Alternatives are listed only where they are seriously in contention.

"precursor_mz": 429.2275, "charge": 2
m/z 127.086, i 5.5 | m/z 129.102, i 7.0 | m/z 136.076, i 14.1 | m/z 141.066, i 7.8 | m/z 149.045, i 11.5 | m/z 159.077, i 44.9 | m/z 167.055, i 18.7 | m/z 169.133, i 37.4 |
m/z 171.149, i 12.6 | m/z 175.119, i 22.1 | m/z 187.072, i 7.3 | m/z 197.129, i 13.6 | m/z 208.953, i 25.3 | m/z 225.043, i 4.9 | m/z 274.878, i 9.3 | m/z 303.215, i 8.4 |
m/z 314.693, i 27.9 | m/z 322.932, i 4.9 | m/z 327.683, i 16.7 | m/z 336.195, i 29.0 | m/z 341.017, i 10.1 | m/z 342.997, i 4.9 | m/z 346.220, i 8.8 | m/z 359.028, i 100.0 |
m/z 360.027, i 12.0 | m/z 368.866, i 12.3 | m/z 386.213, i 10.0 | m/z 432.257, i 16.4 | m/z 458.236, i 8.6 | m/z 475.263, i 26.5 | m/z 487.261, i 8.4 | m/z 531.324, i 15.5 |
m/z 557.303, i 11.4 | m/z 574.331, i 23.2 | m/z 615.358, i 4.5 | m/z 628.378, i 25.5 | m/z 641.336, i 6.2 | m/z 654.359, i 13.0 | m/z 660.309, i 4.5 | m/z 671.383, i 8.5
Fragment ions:
a2	159.077
y1	175.119
b2	187.072
y5-NH3(2+)	327.683
y5(2+)	336.195
y2	346.220
y3-NH3	458.236
y3	475.263
y4-NH3	557.303
y4	574.331
y5-NH3	654.359
y5	671.383
Putative peptide: DAPVEK[Carbamyl]R (fairly high)
Modified residues: carbamylation on K6; Elemental formula: C35H60N12O13; Monoisotopic mass: 856.4403 Da; Precursor mass error: +0.2 ppm; Bond coverage: 5 of 6; Source protein: Methionine synthase (PTSG_01727, F2TYS4); Species: Salpingoeca rosetta; Observed mass: 856.440 Da; Order not shown by the fragments: D1-A2

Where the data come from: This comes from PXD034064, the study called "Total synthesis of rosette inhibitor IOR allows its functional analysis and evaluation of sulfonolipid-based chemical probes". The proteins underwent trypsin digestion.